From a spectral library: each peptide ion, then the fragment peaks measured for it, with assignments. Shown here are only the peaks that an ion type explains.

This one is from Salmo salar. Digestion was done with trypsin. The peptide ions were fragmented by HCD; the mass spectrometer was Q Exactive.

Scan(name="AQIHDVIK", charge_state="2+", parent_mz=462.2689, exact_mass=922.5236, productMz=np.array([110.071, 129.102, 130.086, 147.113, 183.076, 200.103, 251.149, 253.093, 260.196, 306.179, 352.161, 359.265, 362.721, 366.177, 417.745, 418.239, 450.247, 465.245, 474.291, 565.271, 611.352, 664.343, 724.434]), abundance=np.array([46, 100, 73, 88, 48, 83, 20, 26, 14, 13, 25, 12, 7, 30, 17, 28, 7, 40, 19, 18, 30, 19, 33]), annotation=["immonium H", "y1-H2O", "y1-NH3", "y1", "b2-NH3", "b2", "internal IH", "internal HD", "y2", "y5^2", "internal HDV", "y3", "y6^2", "internal IHD", "y7-H2O^2", "y7-NH3^2", "b4", "internal IHDV", "y4", "b5", "y5", "b6", "y6"])
Estimated probability: 99%

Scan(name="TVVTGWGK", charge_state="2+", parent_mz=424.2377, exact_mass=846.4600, productMz=np.array([129.102, 130.086, 147.113, 159.091, 173.128, 186.123, 201.123, 204.134, 216.114, 244.108, 345.156, 390.215, 402.179, 447.235, 548.284, 647.351]), abundance=np.array([9, 1, 4, 9, 100, 3, 23, 16, 3, 3, 2, 5, 3, 9, 12, 25]), annotation=["y1-H2O", "y1-NH3", "y1", "immonium W", "a2", "y2-H2O", "b2", "y2", "internal GW-CO", "internal GW", "internal TGW", "y3", "internal TGWG", "y4", "y5", "y6"])
Estimated probability: 99%

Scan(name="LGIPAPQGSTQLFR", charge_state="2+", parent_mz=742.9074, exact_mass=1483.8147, productMz=np.array([120.081, 143.118, 171.113, 175.119, 353.254, 381.248, 459.740, 508.268, 508.762, 517.274, 677.396, 808.424, 936.485, 1033.542, 1201.632]), abundance=np.array([12, 10, 10, 12, 11, 10, 9, 7, 14, 100, 10, 29, 10, 33, 17]), annotation=["immonium F", "a2", "b2", "y1", "a4", "b4", "y8-H2O^2", "y9-H2O^2", "y9-NH3^2", "y9^2", "b7", "y7", "y8", "y9", "y11"])
Estimated probability: 90%

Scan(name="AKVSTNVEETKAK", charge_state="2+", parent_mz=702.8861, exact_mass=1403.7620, productMz=np.array([129.102, 130.087, 147.113, 183.113, 200.139, 218.150, 230.151, 281.197, 299.208, 346.245, 386.239, 402.196, 447.293, 576.335, 603.322, 693.883, 694.377, 705.377, 918.489, 1019.529, 1106.566, 1187.621, 1205.637]), abundance=np.array([100, 3, 5, 3, 38, 11, 4, 12, 20, 3, 4, 2, 6, 4, 8, 4, 5, 9, 7, 7, 25, 5, 16]), annotation=["y1-H2O", "y1-NH3", "y1", "b2-NH3", "b2", "y2", "internal TK", "b3-H2O", "b3", "y3", "b4", "internal VSTN", "y4", "y5", "y11^2", "parent-H2O^2", "parent-NH3^2", "y6", "y8", "y9", "y10", "b11", "y11"])
Estimated probability: 99%